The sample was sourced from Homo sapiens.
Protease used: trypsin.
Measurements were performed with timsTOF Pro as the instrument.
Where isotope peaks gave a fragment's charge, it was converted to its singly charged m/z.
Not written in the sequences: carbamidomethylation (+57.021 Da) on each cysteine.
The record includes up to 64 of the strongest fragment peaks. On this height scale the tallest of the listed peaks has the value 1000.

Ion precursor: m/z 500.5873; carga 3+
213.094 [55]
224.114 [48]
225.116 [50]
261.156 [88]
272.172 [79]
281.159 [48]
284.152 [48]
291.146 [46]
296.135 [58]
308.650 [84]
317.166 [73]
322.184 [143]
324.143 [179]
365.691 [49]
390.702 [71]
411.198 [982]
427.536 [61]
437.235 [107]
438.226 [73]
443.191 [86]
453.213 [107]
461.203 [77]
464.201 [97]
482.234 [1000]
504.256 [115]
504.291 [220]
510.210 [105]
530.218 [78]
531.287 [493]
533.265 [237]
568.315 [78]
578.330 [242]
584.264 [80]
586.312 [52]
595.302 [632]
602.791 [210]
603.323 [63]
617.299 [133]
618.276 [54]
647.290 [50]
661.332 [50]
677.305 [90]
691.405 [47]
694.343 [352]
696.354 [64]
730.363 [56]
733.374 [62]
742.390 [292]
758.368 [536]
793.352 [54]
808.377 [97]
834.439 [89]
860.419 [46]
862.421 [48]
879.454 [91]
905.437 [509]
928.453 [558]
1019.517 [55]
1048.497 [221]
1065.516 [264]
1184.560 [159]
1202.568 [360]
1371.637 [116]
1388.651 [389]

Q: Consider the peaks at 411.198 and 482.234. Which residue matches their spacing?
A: That is a gap of 71.036, so it matches alanine (A) (residue mass 71.037).

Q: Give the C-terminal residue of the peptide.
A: H, that is, histidine.

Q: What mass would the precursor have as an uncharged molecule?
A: 1498.740 Da, obtained as 3 × (m/z − 1.00728).

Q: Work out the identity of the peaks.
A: y(4) = 411.198, y(5) = 482.234, y(7) = 742.390, b(3) = 322.184, b(5) = 595.302, b(6) = 758.368, b(7) = 905.437, b(7)^2+ = 453.213, y(3)-H2O = 296.135, b(4)-H2O = 464.201

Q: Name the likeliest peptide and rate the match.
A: IHACLYFIAPTGH
ID confidence: confident

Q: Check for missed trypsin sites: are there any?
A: No missed cleavages.

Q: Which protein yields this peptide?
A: Septin-11 (SEPTIN11, Q9NVA2), residues 147 to 159.

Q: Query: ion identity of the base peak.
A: The ion y(5) accounts for m/z 482.234: the last 5 residues (APTGH), charge 1+.

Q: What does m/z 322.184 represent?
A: m/z 322.184 is identified as b(3), representing the first 3 residues (IHA), charge 1+.